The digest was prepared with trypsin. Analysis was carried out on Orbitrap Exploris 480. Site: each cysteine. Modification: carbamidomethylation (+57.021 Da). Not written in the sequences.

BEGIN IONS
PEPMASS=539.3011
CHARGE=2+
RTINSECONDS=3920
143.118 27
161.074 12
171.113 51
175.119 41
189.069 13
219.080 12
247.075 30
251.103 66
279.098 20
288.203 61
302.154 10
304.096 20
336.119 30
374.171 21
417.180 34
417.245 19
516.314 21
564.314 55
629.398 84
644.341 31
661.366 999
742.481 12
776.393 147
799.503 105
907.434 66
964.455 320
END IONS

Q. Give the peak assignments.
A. y7 at 799.503 | y5 at 629.398 | a2 at 251.103 | y1 at 175.119 | b3 at 336.119 | y4 at 516.314 | b2 at 279.098 | y6 at 742.481

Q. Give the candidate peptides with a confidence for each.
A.
  DYGIIEIVR (confidence 98%)
Probable co-eluting peptide: LGMDPFELR/2 at m/z 539.27, with b2 at 171.113 | y2 at 288.203 | b3 at 302.154 | b4 at 417.180 | y3 at 417.245 | y4 at 564.314 | y5 at 661.366 | y6 at 776.393 | y7 at 907.434 | y8 at 964.455